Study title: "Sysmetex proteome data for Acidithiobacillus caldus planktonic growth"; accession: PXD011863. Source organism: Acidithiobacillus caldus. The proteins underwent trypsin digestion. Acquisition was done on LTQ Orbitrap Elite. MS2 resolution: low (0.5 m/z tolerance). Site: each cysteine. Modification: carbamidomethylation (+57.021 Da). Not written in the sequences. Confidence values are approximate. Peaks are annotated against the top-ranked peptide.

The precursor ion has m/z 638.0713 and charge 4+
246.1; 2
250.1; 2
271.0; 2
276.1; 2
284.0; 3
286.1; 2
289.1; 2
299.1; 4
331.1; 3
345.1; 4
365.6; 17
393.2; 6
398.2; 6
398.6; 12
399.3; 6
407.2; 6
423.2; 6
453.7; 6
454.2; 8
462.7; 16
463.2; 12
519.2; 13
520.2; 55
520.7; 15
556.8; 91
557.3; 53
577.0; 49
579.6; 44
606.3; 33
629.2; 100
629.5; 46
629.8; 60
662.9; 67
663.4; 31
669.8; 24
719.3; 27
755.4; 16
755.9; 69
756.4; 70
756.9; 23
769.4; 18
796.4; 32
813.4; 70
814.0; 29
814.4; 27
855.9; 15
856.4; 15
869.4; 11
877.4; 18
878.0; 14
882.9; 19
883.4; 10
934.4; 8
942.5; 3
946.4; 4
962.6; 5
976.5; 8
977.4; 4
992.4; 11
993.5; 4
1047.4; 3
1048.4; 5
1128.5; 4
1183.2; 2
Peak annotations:
| m/z | ion |
|---|---|
| 393.2 | y3 +FAR |
| 556.8 | y9++ |
| 662.9 | y11++ +LV |
| 756.4 | y13++ +GE |
| 813.4 | y14++ +D |
| 796.4 | b7 |
| 398.6 | b7++ |
| 462.7 | b8++ +Q |
| 520.2 | b9++ +D |
| 669.8 | b12++ +GEL |
| 719.3 | b13++ +V |
| 606.3 | y10++ or y5-NH3 |
First choice: SGTHYLHQDGELVPVHRTEFAR
P(correct): 0.90
Lower-ranked matches: none
PTMs: none; Calculated monoisotopic mass: 2548.2571 Da; Bond coverage: 7 of 21; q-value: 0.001; From protein: Hrp-dependent type III effector protein (BAE27_14070, A0A1E7YJK0); Protein positions: 131-152; Neutral mass: 2548.256 Da; Order not fixed by the main ion series: S1-H7, G10-E11, P14-E19, F20-R22